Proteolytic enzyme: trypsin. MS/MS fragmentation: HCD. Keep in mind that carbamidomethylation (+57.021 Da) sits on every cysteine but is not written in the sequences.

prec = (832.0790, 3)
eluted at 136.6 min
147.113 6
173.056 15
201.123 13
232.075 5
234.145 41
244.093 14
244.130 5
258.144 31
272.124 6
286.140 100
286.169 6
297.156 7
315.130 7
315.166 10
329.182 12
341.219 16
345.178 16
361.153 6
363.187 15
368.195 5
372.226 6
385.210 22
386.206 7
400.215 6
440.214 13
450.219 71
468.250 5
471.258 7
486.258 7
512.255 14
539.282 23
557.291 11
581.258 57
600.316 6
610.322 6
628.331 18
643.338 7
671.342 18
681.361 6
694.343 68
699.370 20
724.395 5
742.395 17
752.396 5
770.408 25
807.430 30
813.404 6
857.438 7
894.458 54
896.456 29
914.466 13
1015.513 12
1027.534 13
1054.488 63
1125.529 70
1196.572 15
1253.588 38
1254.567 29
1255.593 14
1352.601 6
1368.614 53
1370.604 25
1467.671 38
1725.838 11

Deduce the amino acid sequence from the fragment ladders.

Charge 3+ and m/z 832.0790 put the neutral mass of the precursor at 2493.215 Da.

The y ladder begins at 19.018 (water plus a proton) and is read from the C-terminus:
y1 147.113: +128.095 = K
y2 234.145: +87.032 = S
y3 363.187: +129.042 = E
y4 450.219: +87.032 = S
y5 581.258: +131.039 = M
y6 694.343: +113.085 = L/I
y7 807.430: +113.087 = L/I
y8 894.458: +87.028 = S
y9 1054.488: +160.030 = C(+57.02)
y10 1125.529: +71.041 = A
y11 1196.572: +71.043 = A
y12 1253.588: +57.016 = G
y13 1368.614: +115.026 = D
y14 1467.671: +99.057 = V
From: last y ion; to: whole peptide (MH+); difference: 1026.55 = unidentified residues

Start at 1.007 (a proton) and follow the b series from the N-terminus:
b2 173.056: +172.049 = a mass that would fit D + G
b3 286.140: +113.084 = L/I
b4 385.210: +99.070 = V
b5 486.258: +101.048 = T
b6 557.291: +71.033 = A
b7 628.331: +71.040 = A
b8 699.370: +71.039 = A
b9 770.408: +71.038 = A
b10 857.438: +87.030 = S
b11 914.466: +57.028 = G
b12 1027.534: +113.068 = L/I

From these steps alone: <gap 172.049>LVTAAAASGLVDGAACSLLMSESK. Any L could be I.

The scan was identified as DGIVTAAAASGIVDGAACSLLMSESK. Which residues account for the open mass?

DG accounts for the 172.049 gap (calc. 172.048).
The whole peptide comes to 2493.209 Da, against 2493.215 measured.

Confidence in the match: 0.99
Marked peaks: b3 at 286.14 | y4 at 450.22 | y10 at 1125.53 | y6 at 694.34 | y9 at 1054.49 | y5 at 581.26 | y8 at 894.46 | y13 at 1368.61 | y2 at 234.15 | y14 at 1467.67 | y12 at 1253.59 | a3 at 258.14 | y7 at 807.43 | b11-H2O at 896.46 | b9 at 770.41 | b6-H2O at 539.28 | b4 at 385.21 | b8 at 699.37 | b7 at 628.33 | y3-H2O at 345.18 | y3 at 363.19 | b2 at 173.06 | y11 at 1196.57 | internal-DGA at 244.09 | b11 at 914.47 | b12 at 1027.53 | internal-VT at 201.12 | internal-ASGI at 329.18 | b6 at 557.29 | internal-TAAA at 315.17 | b5 at 486.26 | b10 at 857.44 | internal-DGAA at 315.13 | b8-H2O at 681.36 | internal-CSL at 361.15 | internal-VDG at 272.12 | y1 at 147.11 | b7-H2O at 610.32 | b9-H2O at 752.40 | internal-TAA at 244.13 | internal-AC at 232.08 | b5-H2O at 468.25